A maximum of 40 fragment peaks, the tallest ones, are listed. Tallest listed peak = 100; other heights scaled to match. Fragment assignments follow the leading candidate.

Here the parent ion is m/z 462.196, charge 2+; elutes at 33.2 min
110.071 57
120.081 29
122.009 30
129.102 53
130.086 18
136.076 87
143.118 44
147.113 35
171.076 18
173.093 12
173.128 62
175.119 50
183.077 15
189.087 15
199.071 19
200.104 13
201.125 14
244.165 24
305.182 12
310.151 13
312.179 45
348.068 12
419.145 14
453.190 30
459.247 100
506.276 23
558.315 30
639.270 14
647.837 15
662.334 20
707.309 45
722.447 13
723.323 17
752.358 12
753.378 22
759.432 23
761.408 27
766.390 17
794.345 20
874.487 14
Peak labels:
175.12 y1 +R
312.18 y2 +H
459.25 y3 +F
558.32 y4 +V
707.31 y5 +C[Methylthio]
794.35 y6 +S
199.07 b2-H2O
348.07 b3-H2O
189.09 a2
453.19 precursor-H2O++
110.07 imm. H
120.08 imm. F
Peptide: ESC[Methylthio]VFHR
P(correct): 99%
PTMs: methylthio (MMTS) blocking on C3 | Theoretical neutral mass: 922.3789 Da | Matched intensity: 40% | Cleavages seen: 6 of 6 | Precursor neutral mass: 922.377 Da

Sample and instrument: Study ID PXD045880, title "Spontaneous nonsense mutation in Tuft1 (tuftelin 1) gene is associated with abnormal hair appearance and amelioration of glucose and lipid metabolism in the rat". Taxonomy: Rattus norvegicus. Sample details: strain: BXH6 recombinant inbred; material: liver; genotype: Tuft1 nonsense mutant. The enzyme used for digestion was trypsin. MS/MS on Orbitrap Exploris 480, fragmentation by HCD.